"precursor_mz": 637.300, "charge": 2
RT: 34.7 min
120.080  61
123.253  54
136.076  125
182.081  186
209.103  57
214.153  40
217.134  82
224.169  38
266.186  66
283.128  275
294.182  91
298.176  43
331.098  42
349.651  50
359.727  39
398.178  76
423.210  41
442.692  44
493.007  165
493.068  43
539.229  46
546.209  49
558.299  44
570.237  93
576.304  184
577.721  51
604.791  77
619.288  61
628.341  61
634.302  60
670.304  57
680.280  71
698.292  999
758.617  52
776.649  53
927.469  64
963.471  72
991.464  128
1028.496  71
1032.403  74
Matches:
* HAM[Oxidation]VDQPPVTY [99%]
Formula: C56H84N14O18S
Calculated mass: 1272.5809 Da
From protein: Zinc finger protein 430 (ZNF430, Q9H8G1)
Position in protein: 100-110
Organism: Homo sapiens
Precursor neutral mass: 1272.585 Da
Order taken from the database: H1-A2, M3-D5, P8-V9
Fragment ions: y1 = 182.081 | y2 = 283.128 | y5 = 576.304 | b2 = 209.103 | b5 = 570.237 | b6 = 698.292 | b6++ = 349.651 | b7++ = 398.178 | b9 = 991.464 | y5-H2O = 558.299 | b6-H2O = 680.280 | b9-CH4SO = 927.469 | a9 = 963.471 | int(PPV) = 294.182 | int(PVT) = 298.176 | imm Y = 136.076

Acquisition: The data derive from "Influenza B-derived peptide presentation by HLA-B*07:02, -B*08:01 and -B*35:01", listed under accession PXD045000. The sample was prepared from Homo sapiens. The sample: strain: C1R.B*35:01; material: B-lymphoblastoid cells; genotype: transfected with HLA-B*35:01; treatment: uninfected; extract: HLA class I peptides immunopurified with W6/32 antibody; fraction: pool 4. No protease digestion was performed before the peptides were measured. The experiment used Q Exactive as its mass spectrometer.